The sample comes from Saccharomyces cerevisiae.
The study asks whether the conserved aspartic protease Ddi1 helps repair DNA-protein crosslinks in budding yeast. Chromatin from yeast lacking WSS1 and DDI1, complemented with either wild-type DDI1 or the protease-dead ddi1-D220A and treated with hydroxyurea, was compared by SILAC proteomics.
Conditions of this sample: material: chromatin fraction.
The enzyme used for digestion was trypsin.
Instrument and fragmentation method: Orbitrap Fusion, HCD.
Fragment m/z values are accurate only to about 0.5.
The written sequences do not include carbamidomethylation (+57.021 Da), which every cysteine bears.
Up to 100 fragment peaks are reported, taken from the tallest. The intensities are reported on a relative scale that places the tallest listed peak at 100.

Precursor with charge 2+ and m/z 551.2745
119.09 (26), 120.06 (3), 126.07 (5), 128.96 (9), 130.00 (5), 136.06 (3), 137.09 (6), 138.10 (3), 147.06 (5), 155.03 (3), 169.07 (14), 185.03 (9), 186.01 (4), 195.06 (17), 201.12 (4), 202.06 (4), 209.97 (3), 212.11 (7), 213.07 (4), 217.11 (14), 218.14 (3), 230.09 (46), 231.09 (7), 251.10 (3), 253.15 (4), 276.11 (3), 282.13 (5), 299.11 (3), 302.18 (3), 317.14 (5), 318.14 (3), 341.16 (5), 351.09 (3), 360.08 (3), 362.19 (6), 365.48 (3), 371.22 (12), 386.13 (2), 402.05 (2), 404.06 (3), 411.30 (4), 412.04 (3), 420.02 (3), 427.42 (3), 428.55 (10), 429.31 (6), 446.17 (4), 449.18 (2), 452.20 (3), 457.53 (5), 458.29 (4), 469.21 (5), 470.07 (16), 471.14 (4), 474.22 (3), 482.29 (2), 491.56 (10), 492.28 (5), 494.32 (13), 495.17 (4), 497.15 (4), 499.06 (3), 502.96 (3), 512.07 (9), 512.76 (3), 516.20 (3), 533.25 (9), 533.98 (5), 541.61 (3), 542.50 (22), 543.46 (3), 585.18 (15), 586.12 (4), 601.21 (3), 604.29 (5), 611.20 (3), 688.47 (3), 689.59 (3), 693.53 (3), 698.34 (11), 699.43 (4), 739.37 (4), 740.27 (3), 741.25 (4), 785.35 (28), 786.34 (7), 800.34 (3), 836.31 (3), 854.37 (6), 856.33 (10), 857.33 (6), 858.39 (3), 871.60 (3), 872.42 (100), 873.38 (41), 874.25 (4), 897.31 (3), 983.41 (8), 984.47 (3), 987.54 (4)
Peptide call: TQSSLDEGVR[Label:13C(6)15N(4)]
Conf.: 99%
Could also be: none
Modified residues: a heavy SILAC label on R10; Formula: C37[13C]6H74N10[15N]4O19; Mass error: +0.6 ppm; Explained intensity: 48%; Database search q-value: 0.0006; Protein match: Succinate dehydrogenase [ubiquinone] flavoprotein subunit, mitochondrial (SDH1, Q00711); Location: 521-530; Neutral mass: 1100.534 Da
Ion assignments: 185.03 = y1, 341.16 = y3, 470.07 = y4, 585.18 = y5, 698.34 = y6, 785.35 = y7, 872.42 = y8, 230.09 = b2, 317.14 = b3, 404.06 = b4, 452.20 = y4-H2O, 854.37 = y8-H2O, 983.41 = y9-NH3, 212.11 = b2-H2O, 299.11 = b3-H2O, 386.13 = b4-H2O, 800.34 = b8-H2O, 202.06 = a2, 542.50 = prec-H2O²⁺, 471.14 = y4 iso1, 586.12 = y5 iso1, 699.43 = y6 iso1, 786.34 = y7 iso1, 873.38 = y8 iso1, 984.47 = y9-NH3 iso1